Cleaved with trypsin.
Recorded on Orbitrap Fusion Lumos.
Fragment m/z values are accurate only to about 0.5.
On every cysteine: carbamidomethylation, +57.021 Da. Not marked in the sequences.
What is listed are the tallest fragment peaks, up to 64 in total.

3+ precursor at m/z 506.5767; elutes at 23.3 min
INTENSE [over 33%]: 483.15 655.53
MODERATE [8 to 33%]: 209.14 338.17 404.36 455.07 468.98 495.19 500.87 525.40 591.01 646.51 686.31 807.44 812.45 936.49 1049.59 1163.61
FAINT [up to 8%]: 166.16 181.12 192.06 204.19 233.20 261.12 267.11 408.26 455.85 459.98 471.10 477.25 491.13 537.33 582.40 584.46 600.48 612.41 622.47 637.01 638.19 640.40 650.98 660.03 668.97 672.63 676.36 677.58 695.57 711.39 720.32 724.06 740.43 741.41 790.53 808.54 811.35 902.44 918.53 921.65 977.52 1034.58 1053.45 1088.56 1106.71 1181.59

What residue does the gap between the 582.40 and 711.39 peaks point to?
A residue mass of 129.04, that of glutamate (E), matches the observed gap of 128.99.

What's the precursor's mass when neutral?
1516.708 Da [(m/z − 1.00728) × 3].

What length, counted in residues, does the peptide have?
13 residues in total.

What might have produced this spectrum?
  AHEMIENREGFGK: 99%

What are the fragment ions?
y12+++ 483.15 | y11++ 655.53 | y10++ 591.01 | y11-H2O++ 646.51 | b2 209.14 | y8 936.49 | y7++ or b7-H2O++ 404.36 | y9 1049.59 | y9++ 525.40 | b3 338.17 | y10-NH3 1163.61 | y8++ 468.98 | precursor-H2O+++ 500.87 | y7 807.44 | b12++ 686.31 | b10++ 584.46 | a2 181.12 | y12++ 724.06 | b5 582.40 | b6 711.39 | y4 408.26 | y2 204.19 | y5 537.33 | y6-NH3 676.36 | y7 isotope 808.54

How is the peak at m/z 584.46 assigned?
Ion b10++ is the peak at m/z 584.46: the first 10 residues (AHEMIENREG), charge 2+.

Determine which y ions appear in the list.
y2, y4, y5, y7, y8, y9, y10, y11 and y12.